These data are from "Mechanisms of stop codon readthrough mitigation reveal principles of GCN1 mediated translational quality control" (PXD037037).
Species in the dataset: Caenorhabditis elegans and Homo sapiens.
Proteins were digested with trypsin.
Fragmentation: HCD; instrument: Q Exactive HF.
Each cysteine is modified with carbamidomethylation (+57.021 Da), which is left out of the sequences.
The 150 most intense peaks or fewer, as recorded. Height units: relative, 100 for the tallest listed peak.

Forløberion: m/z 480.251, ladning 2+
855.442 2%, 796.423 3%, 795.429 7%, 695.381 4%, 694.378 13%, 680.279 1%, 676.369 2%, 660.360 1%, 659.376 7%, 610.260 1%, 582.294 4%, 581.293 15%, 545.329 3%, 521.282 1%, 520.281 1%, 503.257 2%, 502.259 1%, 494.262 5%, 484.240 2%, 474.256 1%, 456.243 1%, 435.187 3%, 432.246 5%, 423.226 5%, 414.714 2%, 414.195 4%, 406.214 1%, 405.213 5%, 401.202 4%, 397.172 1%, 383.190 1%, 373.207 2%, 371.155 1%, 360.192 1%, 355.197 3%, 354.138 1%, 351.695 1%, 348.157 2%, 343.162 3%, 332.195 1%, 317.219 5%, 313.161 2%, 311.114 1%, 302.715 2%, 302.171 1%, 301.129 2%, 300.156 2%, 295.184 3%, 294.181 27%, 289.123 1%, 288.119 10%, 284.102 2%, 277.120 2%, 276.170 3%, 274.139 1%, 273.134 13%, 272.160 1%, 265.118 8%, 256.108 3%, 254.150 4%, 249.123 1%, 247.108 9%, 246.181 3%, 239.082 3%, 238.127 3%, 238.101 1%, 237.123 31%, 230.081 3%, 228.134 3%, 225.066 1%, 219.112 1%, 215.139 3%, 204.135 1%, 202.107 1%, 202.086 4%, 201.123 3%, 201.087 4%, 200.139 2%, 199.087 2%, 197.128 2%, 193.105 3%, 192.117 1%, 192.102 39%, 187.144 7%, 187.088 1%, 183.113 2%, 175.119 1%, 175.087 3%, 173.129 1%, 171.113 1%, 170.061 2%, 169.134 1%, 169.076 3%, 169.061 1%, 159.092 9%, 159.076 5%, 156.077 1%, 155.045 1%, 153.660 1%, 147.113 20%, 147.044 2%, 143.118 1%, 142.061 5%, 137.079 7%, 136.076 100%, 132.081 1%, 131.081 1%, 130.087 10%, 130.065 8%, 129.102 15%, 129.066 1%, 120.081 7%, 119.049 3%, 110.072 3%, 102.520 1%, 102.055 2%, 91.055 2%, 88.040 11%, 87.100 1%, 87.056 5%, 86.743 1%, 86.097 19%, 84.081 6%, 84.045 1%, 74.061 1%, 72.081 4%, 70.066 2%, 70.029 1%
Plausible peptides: {"NWNIDAVK": "confident, 99%"}
PTMs: none; Theoretical neutral mass: 958.4872 Da; Protein match: Putative serine protease pcp-1 (pcp-1, P34610); Residues: 423-430; Neutral mass: 958.487 Da
Peak identities: 72.08 imm. V | 84.08 imm. K-NH3 | 86.10 imm. L/I | 87.06 a1 | 87.10 imm. L/I 13C | 88.04 imm. D | 129.10 y1-H2O | 130.09 y1-NH3 | 147.11 y1 | 159.09 imm. W | 246.18 y2 | 273.13 a2 | 274.14 a2 13C | 284.10 b2-NH3 | 301.13 b2 | 317.22 y3 | 414.71 y7-NH3^2+ | 423.23 y7^2+ | 432.25 y4 | 545.33 y5 | 659.38 y6
Likely also present: YTLSAEFK, charge 2, m/z 479.75; its peaks: 265.12 b2 | 294.18 y2 | 494.26 y4 | 581.29 y5 | 694.38 y6 | 795.43 y7